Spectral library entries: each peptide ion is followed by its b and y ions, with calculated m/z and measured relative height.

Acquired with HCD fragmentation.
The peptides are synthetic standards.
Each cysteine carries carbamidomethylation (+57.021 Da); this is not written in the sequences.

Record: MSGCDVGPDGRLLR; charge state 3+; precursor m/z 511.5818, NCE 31
(175.119 9%) = y_1
(219.080 10%) = b_2
(276.101 1%) = b_3
(288.203 2%) = y_2
(307.708 21%) = y_5^2+
(401.287 2%) = y_3
(413.748 4%) = y_7^2+
(442.259 27%) = y_8^2+
(491.793 43%) = y_9^2+
(549.307 24%) = y_10^2+
(614.410 9%) = y_5
(629.322 11%) = y_11^2+
(657.833 69%) = y_12^2+
(701.349 100%) = y_13^2+

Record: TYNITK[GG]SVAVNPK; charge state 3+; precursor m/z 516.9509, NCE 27
(147.113 7%) = y_1
(229.142 1%) = y_4^2+
(244.166 28%) = y_2
(264.661 2%) = y_5^2+
(265.118 29%) = b_2
(314.195 2%) = y_6^2+
(358.208 20%) = y_3
(379.161 23%) = b_3
(418.219 2%) = b_6^2+
(457.277 21%) = y_4
(461.735 1%) = b_7^2+
(478.780 16%) = y_8^2+
(492.245 12%) = b_4
(528.314 100%) = y_5
(529.304 61%) = y_9^2+
(585.846 18%) = y_10^2+
(593.293 7%) = b_5
(627.382 28%) = y_6
(642.867 32%) = y_11^2+
(714.414 49%) = y_7
(724.399 6%) = y_12^2+
(835.431 2%) = b_6
(922.463 3%) = b_7
(956.552 6%) = y_8
(1057.600 12%) = y_9

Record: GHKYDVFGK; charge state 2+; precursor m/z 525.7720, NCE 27
(147.113 20%) = y_1
(195.088 100%) = b_2
(204.134 30%) = y_2
(323.183 12%) = b_3
(351.203 16%) = y_3
(428.732 3%) = y_7^2+
(450.271 20%) = y_4
(452.719 2%) = b_8^2+
(486.246 6%) = b_4
(497.261 21%) = y_8^2+
(565.298 9%) = y_5
(601.273 15%) = b_5
(700.341 12%) = b_6
(728.361 59%) = y_6
(847.410 16%) = b_7
(856.456 84%) = y_7
(904.431 7%) = b_8

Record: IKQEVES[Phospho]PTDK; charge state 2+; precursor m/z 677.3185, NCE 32
(147.113 20%) = y_1
(242.186 90%) = b_2
(262.140 27%) = y_2
(363.187 9%) = y_3
(370.245 46%) = b_3
(460.240 100%) = y_4
(556.729 9%) = y_9^2+
(598.356 19%) = b_5
(620.776 81%) = y_10^2+
(627.239 28%) = y_5
(727.398 9%) = b_6
(756.281 17%) = y_6
(855.350 33%) = y_7
(984.392 31%) = y_8
(1112.451 11%) = y_9